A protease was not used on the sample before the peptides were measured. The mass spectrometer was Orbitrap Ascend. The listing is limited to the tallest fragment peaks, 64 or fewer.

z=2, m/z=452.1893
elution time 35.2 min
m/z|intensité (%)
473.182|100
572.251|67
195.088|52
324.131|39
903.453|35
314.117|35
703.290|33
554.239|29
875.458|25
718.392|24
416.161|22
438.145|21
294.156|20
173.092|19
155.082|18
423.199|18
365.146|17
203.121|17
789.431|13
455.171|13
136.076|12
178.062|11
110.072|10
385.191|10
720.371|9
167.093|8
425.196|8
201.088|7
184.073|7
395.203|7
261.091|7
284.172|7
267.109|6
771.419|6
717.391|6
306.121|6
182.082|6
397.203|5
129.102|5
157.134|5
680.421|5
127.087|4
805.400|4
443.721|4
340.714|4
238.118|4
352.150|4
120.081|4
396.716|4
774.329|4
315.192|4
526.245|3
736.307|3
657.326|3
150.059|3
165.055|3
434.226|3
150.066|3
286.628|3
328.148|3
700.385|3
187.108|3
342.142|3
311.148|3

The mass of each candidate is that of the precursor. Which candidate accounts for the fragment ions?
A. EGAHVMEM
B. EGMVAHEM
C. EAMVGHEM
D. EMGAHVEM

C
Ion matches (b and y): 2 for A, 3 for B, 9 for C and 3 for D.

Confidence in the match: 0.99
Marked peaks:
110.072 immonium H
150.059 y1
167.093 int GH-CO
173.092 a2
195.088 int GH
201.088 b2
261.091 y2-H2O
267.109 int HE
286.628 y5++
294.156 int VGH
306.121 int GHE-H2O
314.117 b3-H2O
324.131 int GHE
352.150 y6++
416.161 y3
423.199 int VGHE
425.196 int MVGH
455.171 y4-H2O
473.182 y4
554.239 y5-H2O
572.251 y5
703.290 y6
736.307 b7-H2O
774.329 y7